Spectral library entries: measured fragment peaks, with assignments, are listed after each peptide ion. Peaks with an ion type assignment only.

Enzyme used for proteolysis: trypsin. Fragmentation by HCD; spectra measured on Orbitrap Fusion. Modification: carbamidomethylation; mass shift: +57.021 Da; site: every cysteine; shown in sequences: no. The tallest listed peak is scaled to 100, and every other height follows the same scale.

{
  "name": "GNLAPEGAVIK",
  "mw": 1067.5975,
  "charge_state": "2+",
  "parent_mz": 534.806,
  "MZ": [129.102, 147.113, 172.072, 257.161, 285.156, 339.166, 355.161, 356.193, 357.214, 454.230, 487.325, 567.313, 713.419, 784.456],
  "height": [11, 13, 52, 14, 65, 8, 8, 13, 13, 15, 8, 7, 100, 28],
  "ann": ["y1-H2O", "y1", "b2", "a3", "b3", "b4-NH3", "internal APEG", "b4", "y7^2", "internal PEGAV", "y5", "internal PEGAVI", "y7", "y8"]
}
How sure: very strong, 99%

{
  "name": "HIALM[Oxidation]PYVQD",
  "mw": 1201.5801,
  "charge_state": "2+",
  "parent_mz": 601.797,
  "MZ": [110.071, 136.076, 228.134, 233.128, 244.093, 245.077, 251.150, 261.123, 262.103, 291.657, 322.187, 421.715, 435.271, 582.307, 621.287, 842.423, 941.491],
  "height": [13, 28, 19, 51, 61, 60, 13, 14, 52, 24, 10, 10, 17, 100, 10, 34, 31],
  "ann": ["imm. H", "imm. Y", "internal VQ", "internal PY-CO", "y2-H2O", "y2-NH3", "b2", "internal PY", "y2", "b5^2", "b3", "b7^2", "b4", "b5", "y5", "b7", "b8"]
}
How sure: very strong, 99%

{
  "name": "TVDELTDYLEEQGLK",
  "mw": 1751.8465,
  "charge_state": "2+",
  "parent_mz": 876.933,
  "MZ": [147.112, 173.128, 187.144, 197.128, 201.123, 215.139, 245.076, 298.139, 316.150, 317.218, 445.193, 445.277, 574.318, 703.361, 816.445, 979.507, 1094.534, 1195.582, 1308.666, 1552.731],
  "height": [30, 100, 18, 12, 52, 23, 26, 31, 21, 13, 13, 12, 15, 20, 15, 25, 24, 44, 15, 18],
  "ann": ["y1", "a2", "internal LT-CO", "internal LT-H2O", "b2", "internal LT", "internal DE", "b3-H2O", "b3", "y3", "b4", "y4", "y5", "y6", "y7", "y8", "y9", "y10", "y11", "y13"]
}
How sure: very strong, 99%